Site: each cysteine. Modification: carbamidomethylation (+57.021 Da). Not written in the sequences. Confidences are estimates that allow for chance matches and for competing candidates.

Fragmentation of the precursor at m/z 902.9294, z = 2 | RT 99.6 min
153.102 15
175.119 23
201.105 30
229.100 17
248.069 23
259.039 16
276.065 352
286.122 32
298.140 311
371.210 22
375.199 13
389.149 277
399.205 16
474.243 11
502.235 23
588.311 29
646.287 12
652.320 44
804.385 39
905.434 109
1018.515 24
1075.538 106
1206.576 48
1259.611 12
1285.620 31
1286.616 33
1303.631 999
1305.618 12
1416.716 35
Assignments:
m/z 175.119: y1
m/z 375.199: y3
m/z 588.311: y5
m/z 804.385: y7
m/z 905.434: y8
m/z 1018.515: y9
m/z 1075.538: y10
m/z 1206.576: y11
m/z 1303.631: y12
m/z 652.320: y12^2+
m/z 1416.716: y13
m/z 276.065: b2
m/z 389.149: b3
m/z 502.235: b4
m/z 1285.620: y12-H2O
m/z 1286.616: y12-NH3
m/z 248.069: a2
m/z 201.105: PM-CO internal
m/z 229.100: PM internal
m/z 286.122: PMG internal
m/z 399.205: IPMG internal
Leading candidate: DCLIPMGITSENVAER
Confidence: 0.99
Chemical formula: C74H125N21O27S2
Calculated mass: 1803.8495 Da
Share of listed intensity explained: 85%
Bond coverage: 11 of 15
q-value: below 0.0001
From protein: 3-ketoacyl-CoA thiolase, peroxisomal (ACAA1, P09110)
Residues: 176-191
Organism: Homo sapiens
Residues whose order the peaks leave open: D1-C2, S10-E11, N12-V13, A14-E15

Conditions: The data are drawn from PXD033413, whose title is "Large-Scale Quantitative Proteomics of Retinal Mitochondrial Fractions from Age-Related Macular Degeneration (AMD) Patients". Organism: Homo sapiens. Experimental condition: material: retinal pigment epithelium, organelle-enriched fraction; clinical group: no AMD (Minnesota Grading System stage 1). Digestion enzyme: trypsin. Mass spectrometer: Orbitrap Fusion Lumos.